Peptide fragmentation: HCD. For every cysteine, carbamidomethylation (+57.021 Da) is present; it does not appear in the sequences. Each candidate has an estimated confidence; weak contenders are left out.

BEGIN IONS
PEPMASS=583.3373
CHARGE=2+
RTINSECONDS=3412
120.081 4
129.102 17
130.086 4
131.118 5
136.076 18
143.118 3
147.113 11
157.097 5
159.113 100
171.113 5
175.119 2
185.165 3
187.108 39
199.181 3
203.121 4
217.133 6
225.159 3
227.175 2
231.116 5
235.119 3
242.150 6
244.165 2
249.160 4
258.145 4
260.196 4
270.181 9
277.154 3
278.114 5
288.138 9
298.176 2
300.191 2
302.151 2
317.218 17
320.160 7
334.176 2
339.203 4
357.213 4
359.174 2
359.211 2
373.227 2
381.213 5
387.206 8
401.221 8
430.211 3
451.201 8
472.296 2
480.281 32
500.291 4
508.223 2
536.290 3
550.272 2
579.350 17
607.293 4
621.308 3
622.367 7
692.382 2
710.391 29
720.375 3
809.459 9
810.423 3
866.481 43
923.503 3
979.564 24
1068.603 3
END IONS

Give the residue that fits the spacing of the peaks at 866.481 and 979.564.
Taking the difference yields 113.083, in agreement with leucine or isoleucine (L/I), residue mass 113.084.

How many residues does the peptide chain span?
Residue count: 11.

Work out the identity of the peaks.
y1 = 147.113; y2 = 260.196; y3 = 317.218; y4 = 480.281; y5 = 579.350; y6 = 710.391; y7 = 809.459; y8 = 866.481; y9 = 979.564; b2 = 187.108; b3 = 300.191; b4 = 357.213; y1-H2O = 129.102; y1-NH3 = 130.086; b4-H2O = 339.203; a2 = 159.113; internal LG-CO = 143.118; internal GV = 157.097; internal LG = 171.113; internal VM-CO = 203.121; internal VM = 231.116; internal VLG = 270.181; internal GVM = 288.138; internal VYG = 320.160; internal YGI = 334.176; internal GVMV = 387.206; internal LGVM = 401.221; internal MVYG = 451.201; Imm-Y = 136.076

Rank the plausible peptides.
#1 SVLGVMVYGIK [confident, 99%]

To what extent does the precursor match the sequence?
Error in ppm: +2.0 (calculated m/z 583.3361).